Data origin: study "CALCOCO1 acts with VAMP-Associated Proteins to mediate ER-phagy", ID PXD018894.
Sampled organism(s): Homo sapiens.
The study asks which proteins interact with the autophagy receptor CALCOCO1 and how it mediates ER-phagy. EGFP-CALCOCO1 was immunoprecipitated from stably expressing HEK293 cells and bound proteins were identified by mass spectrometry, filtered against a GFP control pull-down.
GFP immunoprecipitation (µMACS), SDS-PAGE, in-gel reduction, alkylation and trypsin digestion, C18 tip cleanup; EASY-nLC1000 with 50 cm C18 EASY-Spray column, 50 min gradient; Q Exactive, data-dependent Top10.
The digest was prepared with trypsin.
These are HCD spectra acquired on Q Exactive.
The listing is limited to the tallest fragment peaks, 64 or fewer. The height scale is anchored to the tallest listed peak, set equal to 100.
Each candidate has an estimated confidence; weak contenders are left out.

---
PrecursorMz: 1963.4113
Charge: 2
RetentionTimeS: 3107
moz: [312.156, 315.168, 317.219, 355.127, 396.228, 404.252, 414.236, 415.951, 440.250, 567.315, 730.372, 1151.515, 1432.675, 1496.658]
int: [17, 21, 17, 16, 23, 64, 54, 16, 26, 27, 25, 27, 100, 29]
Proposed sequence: VGSVAVEDQPDVSAVLSAYNQQGDPTM[Oxidation]YEEYYSGLK
Probability: 60%
Fragment annotation: 312.156 is internal-PDV | 315.168 is internal-GSVA | 317.219 is y3 | 396.228 is b5-H2O | 404.252 is y4 | 414.236 is b5 | 567.315 is y5 | 730.372 is y6 | 1432.675 is y12-CH4SO | 1496.658 is y12